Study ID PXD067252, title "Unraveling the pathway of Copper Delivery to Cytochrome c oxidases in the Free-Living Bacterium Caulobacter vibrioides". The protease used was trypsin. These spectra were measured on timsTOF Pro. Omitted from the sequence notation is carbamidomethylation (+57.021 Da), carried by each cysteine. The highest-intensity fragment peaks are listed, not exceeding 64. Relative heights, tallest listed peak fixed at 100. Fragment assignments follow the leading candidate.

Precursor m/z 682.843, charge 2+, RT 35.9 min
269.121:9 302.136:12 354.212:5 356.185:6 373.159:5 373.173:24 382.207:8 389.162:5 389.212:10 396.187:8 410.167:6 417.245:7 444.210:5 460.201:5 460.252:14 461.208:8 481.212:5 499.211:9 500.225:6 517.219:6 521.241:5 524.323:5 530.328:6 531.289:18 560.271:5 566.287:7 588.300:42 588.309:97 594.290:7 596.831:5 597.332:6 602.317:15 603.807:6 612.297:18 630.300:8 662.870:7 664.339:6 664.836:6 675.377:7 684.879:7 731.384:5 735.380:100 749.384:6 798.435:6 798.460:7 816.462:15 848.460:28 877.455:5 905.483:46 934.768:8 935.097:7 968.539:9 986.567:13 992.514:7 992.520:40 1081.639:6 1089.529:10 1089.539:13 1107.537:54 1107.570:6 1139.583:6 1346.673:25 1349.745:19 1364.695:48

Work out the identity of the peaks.
389.212 (y3) | 460.252 (y4) | 531.289 (y5) | 588.309 (y6) | 735.380 (y7) | 848.460 (y8) | 905.483 (y9) | 992.514 (y10) | 1107.537 (y11) | 603.807 (y12++) | 373.173 (b4) | 460.201 (b5) | 517.219 (b6) | 630.300 (b7) | 1089.529 (y11-H2O) | 499.211 (b6-H2O) | 612.297 (b7-H2O) | 602.317 (a7) | 302.136 (internal-SVD)

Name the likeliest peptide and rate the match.
ASVDSGLFGAAVDR
ID confidence: 99%
Other possibilities: nothing close